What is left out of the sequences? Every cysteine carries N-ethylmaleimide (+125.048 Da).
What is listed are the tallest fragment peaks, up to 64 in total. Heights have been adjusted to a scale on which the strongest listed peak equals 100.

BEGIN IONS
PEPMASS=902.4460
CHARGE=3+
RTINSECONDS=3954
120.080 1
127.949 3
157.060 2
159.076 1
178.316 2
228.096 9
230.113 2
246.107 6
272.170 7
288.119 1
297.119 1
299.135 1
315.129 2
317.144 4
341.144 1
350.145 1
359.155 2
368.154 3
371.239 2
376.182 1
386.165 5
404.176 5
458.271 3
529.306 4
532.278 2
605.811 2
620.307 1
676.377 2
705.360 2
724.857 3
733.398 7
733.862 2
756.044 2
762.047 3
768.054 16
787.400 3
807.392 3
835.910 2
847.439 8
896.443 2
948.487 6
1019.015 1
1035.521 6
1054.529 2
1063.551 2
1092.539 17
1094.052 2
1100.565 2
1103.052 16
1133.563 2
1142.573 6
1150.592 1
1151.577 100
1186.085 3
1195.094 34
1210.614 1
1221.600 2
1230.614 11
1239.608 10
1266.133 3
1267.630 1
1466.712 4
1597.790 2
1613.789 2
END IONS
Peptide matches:
1. SSAASPPAARPDASSLFGSTNGFASVPR (confidence 0.99)
Calculated monoisotopic mass: 2704.3205 Da
Precursor error: -1.6 ppm
Share of listed intensity explained: 83%
Cleavages seen: 18 of 27
Measured neutral mass: 2704.316 Da
Order taken from the database: S1-A3, A9-D12, A13-L16, P27-R28
Fragment annotation: y2 (272.17), y3 (371.24), y4 (458.27), y5 (529.31), y6 (676.38), y7 (733.40), y8 (847.44), y9 (948.49), y10 (1035.52), y11 (1092.54), y12 (1239.61), y12(2+) (620.31), y16 (1597.79), y20(2+) (1019.02), y21(2+) (1054.53), y22(2+) (1103.05), y23(2+) (1151.58), y24(2+) (1195.09), y25(2+) (1230.61), b3 (246.11), b4 (317.14), b5 (404.18), b16 (1466.71), b16(2+) (733.86), b17 (1613.79), b17(2+) (807.39), b18(2+) (835.91), y12-18 (1221.60), y22-18(2+) (1094.05), y23-18(2+) (1142.57), y24-18(2+) (1186.09), b2-18 (157.06), b3-18 (228.10), b4-18 (299.14), b5-18 (386.17), b16-18(2+) (724.86), a5 (376.18), int SA (159.08), int SAA (230.11), F immonium (120.08)

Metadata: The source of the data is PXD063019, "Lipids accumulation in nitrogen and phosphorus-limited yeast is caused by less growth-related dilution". The study covers Yarrowia lipolytica and Rhodotorula toruloides. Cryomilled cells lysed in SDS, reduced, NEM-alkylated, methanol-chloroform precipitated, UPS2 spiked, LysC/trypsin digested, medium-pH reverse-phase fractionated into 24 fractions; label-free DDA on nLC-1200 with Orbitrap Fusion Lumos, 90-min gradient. Sample details: strain: IFO0880; material: cells; method: label-free data-dependent acquisition, Orbitrap Fusion Lumos. Proteins were cut into peptides with trypsin. Ion dissociation was performed by HCD.